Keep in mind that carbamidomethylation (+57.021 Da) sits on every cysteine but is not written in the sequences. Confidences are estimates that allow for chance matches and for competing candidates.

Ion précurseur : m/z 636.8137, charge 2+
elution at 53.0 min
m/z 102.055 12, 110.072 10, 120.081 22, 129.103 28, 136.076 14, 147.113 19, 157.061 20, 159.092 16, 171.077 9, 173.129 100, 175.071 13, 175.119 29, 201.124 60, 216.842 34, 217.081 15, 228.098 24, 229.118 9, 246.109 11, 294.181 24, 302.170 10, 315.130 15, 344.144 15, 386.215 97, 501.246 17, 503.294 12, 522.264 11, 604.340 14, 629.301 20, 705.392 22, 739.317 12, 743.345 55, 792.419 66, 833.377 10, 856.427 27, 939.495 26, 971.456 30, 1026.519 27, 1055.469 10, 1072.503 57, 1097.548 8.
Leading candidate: SLTDLNQDPNR - 99%
Mods: none
Chemical formula: C51H85N17O21
Precursor error: +1.8 ppm
Intensity explained: 52%
Bonds covered: 8 of 10
From protein: Phospholipid phosphatase-related protein type 4 (PLPPR4, Q7Z2D5)
Stretches of unproven order: S1-L2, P9-N10
Annotation:
m/z 102.055 12 "unknown", 110.072 10 "unknown", 120.081 22 "unknown", 129.103 28 "unknown", 136.076 14 "unknown", 147.113 19 "unknown", 157.061 20 "unknown", 159.092 16 "unknown", 171.077 9 "unknown", 173.129 100 "a2", 175.071 13 "unknown", 175.119 29 "y1", 201.124 60 "b2", 216.842 34 "unknown", 217.081 15 "TD internal", 228.098 24 "unknown", 229.118 9 "DL internal", 246.109 11 "unknown", 294.181 24 "unknown", 302.170 10 "b3", 315.130 15 "unknown", 344.144 15 "unknown", 386.215 97 "y3", 501.246 17 "y4", 503.294 12 "unknown", 522.264 11 "unknown", 604.340 14 "unknown", 629.301 20 "y5", 705.392 22 "unknown", 739.317 12 "unknown", 743.345 55 "y6", 792.419 66 "unknown", 833.377 10 "unknown", 856.427 27 "y7", 939.495 26 "unknown", 971.456 30 "y8", 1026.519 27 "unknown", 1055.469 10 "y9-NH3", 1072.503 57 "y9", 1097.548 8 "unknown".

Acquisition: The sample is from Homo sapiens. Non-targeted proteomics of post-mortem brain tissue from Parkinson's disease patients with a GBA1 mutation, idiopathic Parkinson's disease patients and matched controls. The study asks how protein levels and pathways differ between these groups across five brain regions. Conditions of this sample: material: brain tissue; clinical group: idiopathic Parkinson's disease. The peptides come from proteins digested with trypsin. Instrument: Q Exactive HF (fragmentation by HCD).